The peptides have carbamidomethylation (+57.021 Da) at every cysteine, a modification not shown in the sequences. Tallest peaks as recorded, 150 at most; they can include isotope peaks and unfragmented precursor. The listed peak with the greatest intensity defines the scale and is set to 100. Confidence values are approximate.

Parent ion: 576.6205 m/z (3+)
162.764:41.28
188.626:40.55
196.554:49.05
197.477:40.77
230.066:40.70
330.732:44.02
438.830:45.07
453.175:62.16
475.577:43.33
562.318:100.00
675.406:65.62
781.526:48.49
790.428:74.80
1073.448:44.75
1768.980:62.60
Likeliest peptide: AHDEEVSGLDLSSQIK (0.90)
PTMs: none
Formula: C72H118N20O29
Error: +1.3 ppm
Protein: Periodic tryptophan protein 1 homolog (PWP1, A0A671UJ54)
Residues: 380-395
Protein's organism: Sparus aurata
Observed mass: 1726.840 Da
Residues the ladder does not order: A1-E4, E5-L9, S12-K16
Annotated peaks: y5 (562.318), y6 (675.406), y7 (790.428), b4 (453.175)

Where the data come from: The sample originates from Sparus aurata. Sample conditions: material: liver; trial: net handling; time: 45 days. Protease: trypsin. Acquisition was done on Q Exactive.